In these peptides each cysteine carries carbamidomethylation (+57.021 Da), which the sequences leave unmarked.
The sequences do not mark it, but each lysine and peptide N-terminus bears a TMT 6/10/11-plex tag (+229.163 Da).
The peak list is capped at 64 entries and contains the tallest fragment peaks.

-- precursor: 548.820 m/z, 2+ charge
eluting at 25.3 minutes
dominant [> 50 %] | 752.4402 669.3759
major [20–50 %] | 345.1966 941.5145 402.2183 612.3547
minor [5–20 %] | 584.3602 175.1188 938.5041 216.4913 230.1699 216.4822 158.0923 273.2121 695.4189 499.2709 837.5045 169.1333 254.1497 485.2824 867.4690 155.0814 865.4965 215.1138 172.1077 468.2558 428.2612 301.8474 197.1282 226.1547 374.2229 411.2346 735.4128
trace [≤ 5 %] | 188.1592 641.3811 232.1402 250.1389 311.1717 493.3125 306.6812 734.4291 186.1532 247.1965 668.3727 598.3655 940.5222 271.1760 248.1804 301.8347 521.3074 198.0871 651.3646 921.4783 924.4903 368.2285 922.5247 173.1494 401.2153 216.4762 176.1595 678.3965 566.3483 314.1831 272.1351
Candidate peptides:
1. DGPLGPVGR (confident, 98%)
Modifications: only the fixed ones | Molecular formula: C45[13C]4H82N13[15N]O14 | Theoretical neutral mass: 1095.6239 Da | Protein match: Type I collagen (A0A3G1ZIU1)
Peak assignments:
internal-GP 155.0814
y1-NH3 158.0923
internal-PV-CO 169.1333
y1 175.1188
internal-PV 197.1282
y2-NH3 215.1138
tag ion 230.1699
y2 232.1402
internal-GPV 254.1497
internal-GPVG 311.1717
y3-NH3 314.1831
b1 345.1966
a2 374.2229
b2 402.2183
y4-NH3 411.2346
y4 428.2612
y5-NH3 468.2558
y5 485.2824
b3 499.2709
internal-PLGPVG 521.3074
a4 584.3602
y6 598.3655
b4 612.3547
a5 641.3811
b5-H2O 651.3646
b5 669.3759
y7-NH3 678.3965
y7 695.4189
y8-NH3 735.4128
y8 752.4402
a7 837.5045
b7 865.4965
b8 922.5247

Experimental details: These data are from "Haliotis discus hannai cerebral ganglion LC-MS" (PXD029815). Sample origin: Haliotis discus hannai. Conditions of this sample: run type: fraction series; material: cerebral ganglion; time of day: 00:00 (group D) and 12:00 (group L) mixed in TMT set. The proteins had been digested by trypsin. Acquisition: HCD on LTQ FT.